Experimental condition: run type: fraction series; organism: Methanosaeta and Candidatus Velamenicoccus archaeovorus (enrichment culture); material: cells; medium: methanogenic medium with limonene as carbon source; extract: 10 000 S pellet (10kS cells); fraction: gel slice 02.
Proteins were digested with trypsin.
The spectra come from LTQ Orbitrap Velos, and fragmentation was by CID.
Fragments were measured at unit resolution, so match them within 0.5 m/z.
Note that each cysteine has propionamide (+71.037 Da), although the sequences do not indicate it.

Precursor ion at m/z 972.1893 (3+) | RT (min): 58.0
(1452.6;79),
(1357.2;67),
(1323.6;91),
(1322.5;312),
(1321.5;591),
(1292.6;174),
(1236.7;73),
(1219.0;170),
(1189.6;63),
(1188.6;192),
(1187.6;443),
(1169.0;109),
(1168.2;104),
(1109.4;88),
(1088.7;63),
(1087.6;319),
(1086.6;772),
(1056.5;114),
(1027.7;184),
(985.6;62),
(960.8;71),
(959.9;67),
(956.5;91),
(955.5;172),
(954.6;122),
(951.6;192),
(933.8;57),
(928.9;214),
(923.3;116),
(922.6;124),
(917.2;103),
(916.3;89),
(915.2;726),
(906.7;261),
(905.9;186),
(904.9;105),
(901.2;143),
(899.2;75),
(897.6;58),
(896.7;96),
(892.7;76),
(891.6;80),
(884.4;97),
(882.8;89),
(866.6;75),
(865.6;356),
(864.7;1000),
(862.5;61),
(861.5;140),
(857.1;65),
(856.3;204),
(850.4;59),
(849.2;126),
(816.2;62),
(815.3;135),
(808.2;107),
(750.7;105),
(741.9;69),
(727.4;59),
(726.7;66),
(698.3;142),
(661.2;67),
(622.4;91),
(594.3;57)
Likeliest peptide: RIVTEVPGVVSVTYNITPKPPSTM[+15.9949]EAI - 99%
Mods: oxidation on M24
Precursor error: -2.1 ppm
Cleavages seen: 11 of 26
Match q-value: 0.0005
Fragment ions:
(1452.6;79) (?),
(1357.2;67) (?),
(1323.6;91) (?),
(1322.5;312) (?),
(1321.5;591) (?),
(1292.6;174) (b24++),
(1236.7;73) (b12+),
(1219.0;170) (b23++),
(1189.6;63) (?),
(1188.6;192) (y11+ 13C),
(1187.6;443) (y11+),
(1169.0;109) (?),
(1168.2;104) (b22++),
(1109.4;88) (y21++),
(1088.7;63) (?),
(1087.6;319) (y10+ 13C),
(1086.6;772) (y10+),
(1056.5;114) (?),
(1027.7;184) (b19++),
(985.6;62) (?),
(960.8;71) (?),
(959.9;67) (?),
(956.5;91) (?),
(955.5;172) (?),
(954.6;122) (b18-H2O++),
(951.6;192) (b9+),
(933.8;57) (?),
(928.9;214) (?),
(923.3;116) (?),
(922.6;124) (?),
(917.2;103) (?),
(916.3;89) (?),
(915.2;726) (b17++),
(906.7;261) (?),
(905.9;186) (?),
(904.9;105) (b25+++),
(901.2;143) (?),
(899.2;75) (?),
(897.6;58) (?),
(896.7;96) (?),
(892.7;76) (?),
(891.6;80) (?),
(884.4;97) (?),
(882.8;89) (?),
(866.6;75) (?),
(865.6;356) (?),
(864.7;1000) (b16++),
(862.5;61) (y8+ 13C),
(861.5;140) (y8+),
(857.1;65) (?),
(856.3;204) (?),
(850.4;59) (?),
(849.2;126) (?),
(816.2;62) (?),
(815.3;135) (?),
(808.2;107) (b15++),
(750.7;105) (?),
(741.9;69) (b14-H2O++),
(727.4;59) (?),
(726.7;66) (?),
(698.3;142) (b6+),
(661.2;67) (?),
(622.4;91) (?),
(594.3;57) (y11++)